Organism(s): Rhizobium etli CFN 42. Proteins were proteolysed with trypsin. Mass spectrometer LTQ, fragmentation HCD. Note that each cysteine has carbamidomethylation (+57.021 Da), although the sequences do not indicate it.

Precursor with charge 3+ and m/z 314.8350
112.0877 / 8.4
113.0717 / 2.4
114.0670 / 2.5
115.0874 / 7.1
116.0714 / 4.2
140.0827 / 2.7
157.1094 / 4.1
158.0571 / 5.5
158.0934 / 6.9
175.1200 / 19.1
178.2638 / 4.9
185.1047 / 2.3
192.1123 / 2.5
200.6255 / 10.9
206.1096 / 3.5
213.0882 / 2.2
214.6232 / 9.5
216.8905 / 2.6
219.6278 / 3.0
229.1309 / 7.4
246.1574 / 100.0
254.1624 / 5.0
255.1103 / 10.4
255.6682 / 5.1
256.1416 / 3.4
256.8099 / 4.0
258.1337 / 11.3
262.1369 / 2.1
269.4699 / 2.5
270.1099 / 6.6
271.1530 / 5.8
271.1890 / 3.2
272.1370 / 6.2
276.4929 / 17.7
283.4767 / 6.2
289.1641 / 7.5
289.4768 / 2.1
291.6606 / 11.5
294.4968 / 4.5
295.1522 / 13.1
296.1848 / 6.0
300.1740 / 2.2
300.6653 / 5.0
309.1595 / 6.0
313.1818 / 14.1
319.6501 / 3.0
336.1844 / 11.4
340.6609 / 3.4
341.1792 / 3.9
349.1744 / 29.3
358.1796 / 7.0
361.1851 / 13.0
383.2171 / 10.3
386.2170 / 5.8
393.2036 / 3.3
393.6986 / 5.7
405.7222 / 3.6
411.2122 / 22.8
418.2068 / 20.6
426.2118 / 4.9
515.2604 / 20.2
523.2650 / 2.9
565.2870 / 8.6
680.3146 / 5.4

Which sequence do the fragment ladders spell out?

The precursor, m/z 314.8350 with charge state 3+, has neutral mass 941.483 Da.

In the y series, reading runs from the C-terminus and begins at water plus a proton (19.018):
y1 175.1200: +156.1022 = R
y2 246.1574: +71.0374 = A
y3 361.1851: +115.0277 = D
y4 418.2068: +57.0217 = G
y5 515.2604: +97.0536 = P
Final y -> MH+: 427.23 = a gap, left open

The steps fix [427.23 Da]PGDAR, where a mass stands for residues that they leave open.

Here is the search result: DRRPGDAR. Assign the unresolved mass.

The gap of 427.23 is DRR, calculated 427.229.
The peptide's calculated mass is 941.479 Da.

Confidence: high, 98%
Labelled peaks:
mz,ion
112.0877,imm R-NH3
157.1094,y1-H2O
158.0934,y1-NH3
175.1200,y1
206.1096,b3-NH3 2+
214.6232,b3 2+
229.1309,y2-NH3
246.1574,y2
254.1624,internal RP
255.1103,b2-NH3
258.1337,y5 2+
270.1099,internal PGD
272.1370,b2
276.4929,y7 3+
291.6606,b5 2+
309.1595,prec-NH3 3+
336.1844,y6 2+
340.6609,b6-NH3 2+
349.1744,b6 2+
361.1851,y3
405.7222,y7-NH3 2+
411.2122,b3-NH3
418.2068,y4
426.2118,internal RPGD
515.2604,y5
565.2870,b5-NH3
680.3146,b6-NH3